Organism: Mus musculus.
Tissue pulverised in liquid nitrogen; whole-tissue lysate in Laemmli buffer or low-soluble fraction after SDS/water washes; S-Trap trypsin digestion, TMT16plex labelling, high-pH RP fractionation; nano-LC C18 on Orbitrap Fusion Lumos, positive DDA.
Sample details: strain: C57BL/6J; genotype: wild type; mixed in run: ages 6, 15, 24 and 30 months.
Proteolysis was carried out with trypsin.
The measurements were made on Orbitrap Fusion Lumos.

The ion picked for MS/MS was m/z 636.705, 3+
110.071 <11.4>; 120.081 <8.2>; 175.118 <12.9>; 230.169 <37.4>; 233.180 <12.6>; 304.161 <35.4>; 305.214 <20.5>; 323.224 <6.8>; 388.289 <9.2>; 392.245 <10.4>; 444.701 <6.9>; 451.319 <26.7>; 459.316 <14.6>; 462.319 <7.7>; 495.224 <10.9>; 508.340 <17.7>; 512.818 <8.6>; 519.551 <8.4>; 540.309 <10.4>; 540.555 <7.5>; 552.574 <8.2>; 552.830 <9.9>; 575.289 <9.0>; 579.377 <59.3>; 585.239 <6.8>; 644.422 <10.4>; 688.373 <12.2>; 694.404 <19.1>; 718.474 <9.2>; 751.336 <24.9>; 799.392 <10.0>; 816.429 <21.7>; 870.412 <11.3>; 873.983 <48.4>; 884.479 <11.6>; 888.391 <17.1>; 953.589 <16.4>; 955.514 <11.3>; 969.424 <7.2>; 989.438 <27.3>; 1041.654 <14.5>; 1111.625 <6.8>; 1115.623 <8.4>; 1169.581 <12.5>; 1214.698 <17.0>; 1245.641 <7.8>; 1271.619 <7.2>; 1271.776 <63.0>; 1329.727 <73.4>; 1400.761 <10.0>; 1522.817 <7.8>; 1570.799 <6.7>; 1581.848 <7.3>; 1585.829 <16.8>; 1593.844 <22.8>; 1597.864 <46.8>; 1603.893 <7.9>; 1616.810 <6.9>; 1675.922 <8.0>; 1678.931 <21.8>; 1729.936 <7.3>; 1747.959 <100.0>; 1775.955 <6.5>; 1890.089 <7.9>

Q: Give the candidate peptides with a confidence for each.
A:
* (tmtpro)-SK(tmtpro)EAW(kyn)DAGK(tmtpro) | 90%

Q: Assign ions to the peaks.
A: tag ion (305.21), b1 (392.25), y1 (451.32), y2 (508.34), b4^2 (512.82), y3 (579.38), y4 (694.40), y5 (884.48), b3 (953.59), y6 (955.51), b5 (1214.70), b6 (1329.73), b7 (1400.76)

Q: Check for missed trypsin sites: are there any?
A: The peptide has 1, after K2.

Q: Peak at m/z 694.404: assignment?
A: The identity of the m/z 694.404 peak is y4: the last 4 residues (DAGK), charge 1+.

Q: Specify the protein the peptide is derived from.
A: Acetyl-CoA acetyltransferase, mitochondrial (Acat1, Q8QZT1), residues 219 to 227.